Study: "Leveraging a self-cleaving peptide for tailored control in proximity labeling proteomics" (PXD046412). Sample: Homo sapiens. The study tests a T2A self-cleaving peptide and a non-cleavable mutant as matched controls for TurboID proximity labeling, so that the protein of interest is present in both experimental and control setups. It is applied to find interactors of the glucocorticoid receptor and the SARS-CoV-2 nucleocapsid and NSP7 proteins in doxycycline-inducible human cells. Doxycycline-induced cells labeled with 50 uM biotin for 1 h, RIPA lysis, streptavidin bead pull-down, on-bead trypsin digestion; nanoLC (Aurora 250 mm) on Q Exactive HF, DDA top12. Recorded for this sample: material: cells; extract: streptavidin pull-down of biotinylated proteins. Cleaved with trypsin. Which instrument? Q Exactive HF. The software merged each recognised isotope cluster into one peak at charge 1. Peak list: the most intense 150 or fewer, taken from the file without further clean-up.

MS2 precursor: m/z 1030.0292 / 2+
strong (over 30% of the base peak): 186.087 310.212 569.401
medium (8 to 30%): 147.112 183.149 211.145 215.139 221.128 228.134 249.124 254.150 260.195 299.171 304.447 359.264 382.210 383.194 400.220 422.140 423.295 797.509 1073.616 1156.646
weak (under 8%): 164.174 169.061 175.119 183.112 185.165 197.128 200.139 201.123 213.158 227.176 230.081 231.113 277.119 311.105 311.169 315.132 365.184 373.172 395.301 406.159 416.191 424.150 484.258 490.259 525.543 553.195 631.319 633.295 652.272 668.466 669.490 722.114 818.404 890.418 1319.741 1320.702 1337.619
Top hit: ANITFEYM[+15.9949]FEEVPIVIK
Confidence: near certain
Monoisotopic mass: 2058.0384 Da | Mass error: +2.7 ppm | Bonds covered: 10 of 16 | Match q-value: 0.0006 | Residues whose order the peaks leave open: A1-N2, F5-M8, F9-E10, P13-I14
What each peak is:
147.112  y1
169.061  b2-NH3
183.149  int(PI-CO)
185.165  int(IV-CO)
186.087  b2
197.128  int(VP)
200.139  int(NI-CO)
211.145  int(PI)
213.158  int(IV)
215.139  int(IT)
221.128  int(TF-CO)
228.134  int(NI)
231.113  int(TF-H2O)
249.124  int(TF)
260.195  y2
277.119  int(FE)
299.171  b3
310.212  int(VPI)
311.105  int(YM[+15.9949])
359.264  y3
382.210  b4-H2O
383.194  b4-NH3
400.220  b4
406.159  int(FEE)
423.295  int(PIVI)
424.150  int(M[+15.9949]FE)
553.195  int(M[+15.9949]FEE)
569.401  y5
668.466  y6
797.509  y7
1073.616  y9